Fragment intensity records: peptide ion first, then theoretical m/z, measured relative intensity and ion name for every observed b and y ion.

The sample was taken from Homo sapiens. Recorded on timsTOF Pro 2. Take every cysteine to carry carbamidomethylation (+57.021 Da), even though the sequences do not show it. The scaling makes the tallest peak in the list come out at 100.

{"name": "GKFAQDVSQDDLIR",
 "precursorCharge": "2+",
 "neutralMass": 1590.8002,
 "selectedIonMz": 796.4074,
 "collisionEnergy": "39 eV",
 "mz": [333.192, 401.287, 404.229, 516.314, 532.288, 647.315, 746.383, 759.400, 846.432, 945.500, 1060.527, 1188.585, 1259.623, 1406.691, 1417.696],
 "intensity": [54, 97, 36, 68, 100, 64, 35, 38, 58, 14, 39, 16, 61, 33, 35],
 "label": ["b3", "y3", "b4", "y4", "b5", "b6", "b7", "y6", "y7", "y8", "y9", "y10", "y11", "y12", "b13"]}

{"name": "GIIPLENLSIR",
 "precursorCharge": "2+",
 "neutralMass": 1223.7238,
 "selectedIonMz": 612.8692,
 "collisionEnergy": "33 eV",
 "mz": [284.197, 375.235, 488.319, 602.362, 731.405, 844.489, 941.541, 1054.625],
 "intensity": [48, 21, 27, 89, 71, 81, 100, 10],
 "label": ["b3", "y3", "y4", "y5", "y6", "y7", "y8", "y9"]}

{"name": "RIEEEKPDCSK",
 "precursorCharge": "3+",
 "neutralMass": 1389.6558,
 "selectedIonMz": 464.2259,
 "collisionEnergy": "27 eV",
 "mz": [270.192, 303.631, 394.175, 399.235, 441.738, 499.251, 509.202, 528.278, 606.255, 622.782, 657.320, 734.350, 785.415],
 "intensity": [18, 79, 56, 67, 27, 8, 63, 74, 100, 58, 62, 16, 18],
 "label": ["b2", "y5^2", "y3", "b3", "b7^2", "b8^2", "y4", "b4", "y5", "b10^2", "b5", "y6", "b6"]}

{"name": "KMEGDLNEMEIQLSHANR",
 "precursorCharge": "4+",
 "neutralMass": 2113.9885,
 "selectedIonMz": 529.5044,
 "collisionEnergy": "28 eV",
 "mz": [469.762, 497.258, 534.283, 561.234, 584.290, 599.803, 664.325, 674.318, 697.374, 825.433, 917.403, 938.517, 1048.444, 1198.600],
 "intensity": [100, 59, 65, 35, 27, 38, 49, 71, 44, 51, 27, 33, 14, 14],
 "label": ["y8^2", "y4", "y9^2", "b5", "y5", "y10^2", "y11^2", "b6", "y6", "y7", "b8", "y8", "b9", "y10"]}

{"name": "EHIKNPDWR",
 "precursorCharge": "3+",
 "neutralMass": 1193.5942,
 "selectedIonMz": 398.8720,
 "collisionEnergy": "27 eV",
 "mz": [267.109, 287.143, 361.198, 380.193, 476.225, 508.288, 533.283, 573.278, 622.331, 687.321, 815.416],
 "intensity": [14, 10, 100, 12, 25, 4, 6, 35, 4, 17, 9],
 "label": ["b2", "y4^2", "y2", "b3", "y3", "b4", "y8^2", "y4", "b5", "y5", "y6"]}

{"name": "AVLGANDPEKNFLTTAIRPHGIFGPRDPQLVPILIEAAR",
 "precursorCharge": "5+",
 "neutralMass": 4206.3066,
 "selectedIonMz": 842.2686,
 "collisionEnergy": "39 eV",
 "mz": [317.193, 336.706, 341.218, 412.255, 446.236, 498.261, 526.298, 559.320, 641.325, 785.488, 882.541, 995.516, 1109.559, 1148.650, 1222.752, 1256.627, 1319.805, 1434.832],
 "intensity": [34, 29, 94, 54, 47, 57, 64, 37, 29, 33, 33, 77, 57, 36, 30, 100, 59, 90],
 "label": ["y3", "y6^2", "b4", "b5", "y4", "b10^2", "b6", "y5", "b7", "y7", "y8", "b10", "b11", "y21^2", "y11", "b12", "y12", "y13"]}

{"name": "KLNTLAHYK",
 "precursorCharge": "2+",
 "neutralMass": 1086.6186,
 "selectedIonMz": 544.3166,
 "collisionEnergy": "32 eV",
 "mz": [310.176, 447.235, 518.272, 570.361, 631.356, 641.398, 732.404, 778.457, 846.447, 941.520, 959.531],
 "intensity": [33, 30, 51, 62, 70, 100, 32, 36, 70, 12, 50],
 "label": ["y2", "y3", "y4", "b5", "y5", "b6", "y6", "b7", "y7", "b8", "y8"]}

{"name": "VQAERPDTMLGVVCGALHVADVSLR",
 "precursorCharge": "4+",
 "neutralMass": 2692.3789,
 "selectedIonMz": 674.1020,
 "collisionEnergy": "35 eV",
 "mz": [375.235, 448.751, 449.225, 474.303, 540.812, 569.322, 571.287, 584.315, 589.330, 649.332, 649.338, 660.367, 698.872, 759.436, 776.917, 796.395, 833.459, 896.495, 897.442, 1009.579, 1028.483, 1137.637, 1141.567, 1198.589, 1297.657, 1297.662, 1297.668, 1396.737, 1552.826],
 "intensity": [11, 100, 52, 43, 18, 35, 19, 20, 25, 77, 47, 43, 27, 8, 46, 9, 10, 9, 8, 52, 18, 20, 19, 52, 8, 22, 9, 9, 9],
 "label": ["y3", "y8^2", "b8^2", "y4", "y10^2", "y11^2", "b10^2", "b5", "y5", "b12^2", "y12^2", "y6", "y13^2", "y7", "y15^2", "b7", "y16^2", "y8", "b8", "y9", "b9", "y11", "b10", "b11", "b12", "y24^2", "y12", "y13", "y15"]}

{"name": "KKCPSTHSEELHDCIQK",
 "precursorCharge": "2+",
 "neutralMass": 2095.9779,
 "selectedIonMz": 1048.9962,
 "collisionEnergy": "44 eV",
 "mz": [417.228, 548.286, 839.419, 1042.499, 1297.620],
 "intensity": [64, 88, 42, 100, 20],
 "label": ["b3", "y4", "b7", "y8", "b11"]}

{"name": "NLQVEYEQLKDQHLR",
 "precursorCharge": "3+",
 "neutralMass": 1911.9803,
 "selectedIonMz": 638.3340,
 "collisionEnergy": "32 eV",
 "mz": [228.134, 288.203, 356.193, 398.725, 425.262, 455.261, 455.267, 519.296, 553.320, 583.817, 623.327, 665.349, 668.347, 729.870, 779.405, 796.442, 843.434, 909.526, 1037.585, 1166.628, 1329.691, 1458.734],
 "intensity": [68, 45, 37, 62, 30, 48, 71, 39, 38, 100, 22, 45, 27, 69, 70, 15, 92, 42, 10, 10, 50, 30],
 "label": ["b2", "y2", "b3", "y6^2", "y3", "b4", "y7^2", "y8^2", "y4", "y9^2", "b10^2", "y10^2", "y5", "y11^2", "y12^2", "y6", "y13^2", "y7", "y8", "y9", "y10", "y11"]}